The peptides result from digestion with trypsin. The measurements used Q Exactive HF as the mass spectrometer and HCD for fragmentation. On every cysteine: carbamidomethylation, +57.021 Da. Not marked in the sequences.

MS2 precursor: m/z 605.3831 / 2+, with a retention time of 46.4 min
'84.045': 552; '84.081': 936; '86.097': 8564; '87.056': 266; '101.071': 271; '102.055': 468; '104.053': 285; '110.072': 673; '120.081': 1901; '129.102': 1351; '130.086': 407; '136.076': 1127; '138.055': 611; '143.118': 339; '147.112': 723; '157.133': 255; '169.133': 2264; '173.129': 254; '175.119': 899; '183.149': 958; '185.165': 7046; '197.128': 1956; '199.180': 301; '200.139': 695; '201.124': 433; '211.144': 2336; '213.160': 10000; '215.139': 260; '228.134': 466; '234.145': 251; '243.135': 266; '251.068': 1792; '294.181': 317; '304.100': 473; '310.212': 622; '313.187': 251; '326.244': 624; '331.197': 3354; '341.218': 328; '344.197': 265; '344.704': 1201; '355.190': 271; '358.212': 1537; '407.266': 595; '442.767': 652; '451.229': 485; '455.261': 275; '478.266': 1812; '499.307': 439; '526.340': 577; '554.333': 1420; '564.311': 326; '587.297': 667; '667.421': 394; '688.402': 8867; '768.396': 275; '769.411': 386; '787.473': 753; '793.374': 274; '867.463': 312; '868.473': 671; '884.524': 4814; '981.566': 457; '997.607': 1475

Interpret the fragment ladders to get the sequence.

Neutral mass 1208.752 Da (precursor m/z 605.3831, 2+).

y ions in order from the C-terminus, measured from water plus a proton (19.018):
y1 147.112: +128.094 = K
y2 234.145: +87.033 = S
y3 331.197: +97.052 = P
y4 478.266: +147.069 = F
y6 688.402: +210.136 = a gap, perhaps L/I + P
y7 787.473: +99.071 = V
y8 884.524: +97.051 = P
y9 997.607: +113.083 = L/I
What is left from the last y ion to MH+: 212.15 = a gap, perhaps L/I + V

b ladder, starting at 1.007 for a proton, read from the N-terminus:
b2 213.160: +212.153 = a gap, perhaps L/I + V
b3 326.244: +113.084 = L/I

Putting the steps together: [gap 212.153]LPV[gap 210.136]FPSK. This is not a full sequence. L is written for L/I.

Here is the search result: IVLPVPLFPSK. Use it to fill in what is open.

212.153 Da is IV, whose residues add up to 212.152.
210.136 Da is PL, whose residues add up to 210.137.
The peptide's calculated mass is 1208.753 Da.

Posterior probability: 99%
Annotation:
147.112	y1
234.145	y2
331.197	y3
478.266	y4
688.402	y6
344.704	y6++
787.473	y7
884.524	y8
442.767	y8++
997.607	y9
499.307	y9++
213.160	b2
326.244	b3
129.102	y1-H2O
130.086	y1-NH3
313.187	y3-H2O
185.165	a2
169.133	int. PV-CO
183.149	int. LP-CO
197.128	int. PV
211.144	int. LP
294.181	int. PVP
310.212	int. VLP
358.212	int. PLF
407.266	int. LPVP
554.333	int. PVPLF
84.081	imm. K-NH3
86.097	imm. L/I
120.081	imm. F